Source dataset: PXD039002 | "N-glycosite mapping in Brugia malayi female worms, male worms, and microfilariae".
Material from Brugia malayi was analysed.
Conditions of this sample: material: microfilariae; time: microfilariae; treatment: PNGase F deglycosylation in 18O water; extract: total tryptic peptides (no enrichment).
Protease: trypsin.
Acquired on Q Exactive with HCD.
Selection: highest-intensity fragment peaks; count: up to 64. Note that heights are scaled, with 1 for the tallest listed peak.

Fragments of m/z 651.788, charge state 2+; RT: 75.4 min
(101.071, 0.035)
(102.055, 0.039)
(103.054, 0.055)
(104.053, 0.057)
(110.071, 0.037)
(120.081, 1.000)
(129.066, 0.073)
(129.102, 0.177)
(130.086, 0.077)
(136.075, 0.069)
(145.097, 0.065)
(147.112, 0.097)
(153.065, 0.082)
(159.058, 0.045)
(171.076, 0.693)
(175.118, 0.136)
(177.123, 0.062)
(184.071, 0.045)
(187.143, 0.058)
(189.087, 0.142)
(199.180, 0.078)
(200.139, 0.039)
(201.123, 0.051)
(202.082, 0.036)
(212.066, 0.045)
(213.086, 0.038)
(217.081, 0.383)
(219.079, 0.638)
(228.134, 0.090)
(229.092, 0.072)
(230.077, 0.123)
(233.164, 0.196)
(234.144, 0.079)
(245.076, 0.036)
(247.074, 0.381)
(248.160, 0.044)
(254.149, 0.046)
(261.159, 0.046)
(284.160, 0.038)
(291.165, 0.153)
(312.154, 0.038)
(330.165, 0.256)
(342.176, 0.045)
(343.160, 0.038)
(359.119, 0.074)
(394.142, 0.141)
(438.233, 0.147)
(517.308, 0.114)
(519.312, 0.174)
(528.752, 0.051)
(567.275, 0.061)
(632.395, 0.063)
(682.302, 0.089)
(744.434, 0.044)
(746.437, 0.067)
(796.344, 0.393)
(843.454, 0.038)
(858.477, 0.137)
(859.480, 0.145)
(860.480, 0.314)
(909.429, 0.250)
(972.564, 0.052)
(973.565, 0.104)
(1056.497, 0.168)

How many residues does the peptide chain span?
Residues: 11.

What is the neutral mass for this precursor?
The value is 1301.561 Da, the product of (m/z − 1.00728) and 2.

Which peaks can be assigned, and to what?
y1 +K 147.112, y2 +S 234.144, y3 +G 291.165, y4 +F 438.233, y5 +E 567.275, y6 +D 682.302, y7 +N 796.344, y8 +I 909.429, y9 +F 1056.497, y9^2 528.752, b2 +DM 247.074, b3 +F 394.142, y1-H2O 129.102, y1-NH3 130.086, a2 219.079, int IN-CO 200.139, int ND-CO 202.082, int IN 228.134, int ND 230.077, int FI-CO 233.164, int DE 245.076, int FI 261.159, int IND 343.160, int NDE 359.119, Imm-E 102.055, Imm-M 104.053, Imm-F 120.081

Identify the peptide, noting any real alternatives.
DMFINDEFGSK [99%]
Apparently also in the isolation window: TDLINNLGTIAR, 2+, precursor 650.86. Ions: y1 175.118, b2 217.081, b3 330.165, y5 517.308, y7 744.434, y8 858.477